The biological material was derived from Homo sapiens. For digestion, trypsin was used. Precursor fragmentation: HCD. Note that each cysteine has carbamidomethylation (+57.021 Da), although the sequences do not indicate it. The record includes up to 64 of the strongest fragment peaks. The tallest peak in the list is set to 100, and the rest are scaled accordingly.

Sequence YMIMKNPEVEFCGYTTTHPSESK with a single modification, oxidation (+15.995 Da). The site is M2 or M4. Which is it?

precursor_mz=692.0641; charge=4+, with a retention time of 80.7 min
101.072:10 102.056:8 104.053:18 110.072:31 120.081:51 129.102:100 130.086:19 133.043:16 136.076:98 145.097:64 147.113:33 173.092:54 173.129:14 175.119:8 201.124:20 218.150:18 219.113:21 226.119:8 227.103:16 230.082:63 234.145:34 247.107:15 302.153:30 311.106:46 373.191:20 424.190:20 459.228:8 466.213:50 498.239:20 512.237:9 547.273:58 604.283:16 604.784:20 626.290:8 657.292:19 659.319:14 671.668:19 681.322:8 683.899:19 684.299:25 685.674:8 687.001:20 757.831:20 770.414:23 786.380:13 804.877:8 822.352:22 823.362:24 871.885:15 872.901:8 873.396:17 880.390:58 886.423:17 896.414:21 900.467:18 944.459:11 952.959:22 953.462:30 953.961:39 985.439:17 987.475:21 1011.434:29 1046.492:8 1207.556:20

The site that agrees with b2 at 311.106 and b3 at 424.190 is M2 and not M4. YM(ox)IMKNPEVEFCGYTTTHPSESK, with M2 as the site.

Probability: 99%
Ions assigned: {"102.056": "imm E", "104.053": "imm M", "110.072": "imm H", "120.081": "imm F", "129.102": "y1-H2O", "130.086": "y1-NH3", "133.043": "imm C(cam)", "136.076": "imm Y", "147.113": "y1", "173.092": "y3-H2O 2+", "234.145": "y2", "247.107": "b2-CH4SO", "311.106": "b2", "424.190": "b3", "512.237": "b8 2+", "547.273": "y5", "604.283": "y11 2+", "604.784": "y11 2+ iso1", "626.290": "b10 2+", "684.299": "y12 2+", "757.831": "y13 2+", "822.352": "y14 2+", "871.885": "y15 2+", "886.423": "y8", "987.475": "y9", "1207.556": "y11"}